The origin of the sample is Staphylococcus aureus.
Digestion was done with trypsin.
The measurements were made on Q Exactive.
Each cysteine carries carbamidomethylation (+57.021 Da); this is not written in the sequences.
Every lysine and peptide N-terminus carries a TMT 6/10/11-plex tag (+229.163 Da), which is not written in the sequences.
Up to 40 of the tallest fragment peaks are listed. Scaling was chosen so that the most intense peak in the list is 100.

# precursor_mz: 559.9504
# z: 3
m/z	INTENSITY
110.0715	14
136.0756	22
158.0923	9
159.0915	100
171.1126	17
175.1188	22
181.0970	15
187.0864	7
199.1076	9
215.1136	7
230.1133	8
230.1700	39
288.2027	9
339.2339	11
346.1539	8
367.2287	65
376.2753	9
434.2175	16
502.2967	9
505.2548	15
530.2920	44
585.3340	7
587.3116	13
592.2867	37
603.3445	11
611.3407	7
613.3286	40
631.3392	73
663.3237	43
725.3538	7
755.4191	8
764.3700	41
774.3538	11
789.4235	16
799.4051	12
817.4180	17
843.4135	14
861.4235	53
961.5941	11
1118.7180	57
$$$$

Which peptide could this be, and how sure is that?
1. HYTWPTASAAMGR	firm, 99%

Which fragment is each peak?
immonium W = 159.09, b_3+ = 631.34, b_1+ = 367.23, y_9+ = 861.42, b_2+ = 530.29, y_7+ = 663.32, y_8+ = 764.37, b_3-H2O+ = 613.33, whole tag = 230.17, y_6+ = 592.29, y_1+ = 175.12, immonium Y = 136.08, b_4+ = 817.42, internal-PT-CO = 171.11, y_4+ = 434.22, a_4+ = 789.42, y_5+ = 505.25, internal-PT-H2O = 181.10, y_9-H2O+ = 843.41, immonium H = 110.07, b_4-H2O+ = 799.41, a_1+ = 339.23, a_3+ = 603.34, internal-PT = 199.11, a_2+ = 502.30, y_1-NH3+ = 158.09, internal-ASA = 230.11, y_3-NH3+ = 346.15, y_2-NH3+ = 215.11

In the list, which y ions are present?
y1, y4, y5, y6, y7, y8 and y9.